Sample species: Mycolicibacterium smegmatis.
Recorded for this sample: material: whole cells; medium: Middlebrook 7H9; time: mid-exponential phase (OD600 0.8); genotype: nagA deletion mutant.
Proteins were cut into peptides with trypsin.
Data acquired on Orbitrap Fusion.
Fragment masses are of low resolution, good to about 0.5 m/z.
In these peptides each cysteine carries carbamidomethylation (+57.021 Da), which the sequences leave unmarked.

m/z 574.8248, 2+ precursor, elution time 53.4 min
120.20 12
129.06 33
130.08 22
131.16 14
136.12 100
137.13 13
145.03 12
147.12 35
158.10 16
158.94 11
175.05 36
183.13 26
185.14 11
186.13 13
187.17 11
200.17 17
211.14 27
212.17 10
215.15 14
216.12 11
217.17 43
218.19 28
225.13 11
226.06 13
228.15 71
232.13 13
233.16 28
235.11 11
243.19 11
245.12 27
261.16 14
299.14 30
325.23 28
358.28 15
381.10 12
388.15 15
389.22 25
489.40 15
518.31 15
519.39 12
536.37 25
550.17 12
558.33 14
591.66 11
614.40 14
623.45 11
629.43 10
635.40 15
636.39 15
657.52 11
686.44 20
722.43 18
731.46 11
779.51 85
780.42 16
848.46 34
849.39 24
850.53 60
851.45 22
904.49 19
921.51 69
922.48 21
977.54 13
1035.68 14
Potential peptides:
- LNAAGSVFLTR, probability 99%
Monoisotopic mass: 1147.6350 Da
Error: +0.1 ppm
Bonds covered: 9 of 10
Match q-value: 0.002
Precursor neutral mass: 1147.635 Da
Residues the ladder does not order: L9-T10
What each peak is:
175.05 y1
389.22 y3
536.37 y4
635.40 y5
722.43 y6
779.51 y7
850.53 y8
921.51 y9
1035.68 y10
228.15 b2
299.14 b3
158.10 y1-NH3
904.49 y9-NH3
211.14 b2-NH3
200.17 a2
518.31 y4-H2O or y10^2
120.20 Imm-F
780.42 y7 isotope
851.45 y8 isotope
922.48 y9 isotope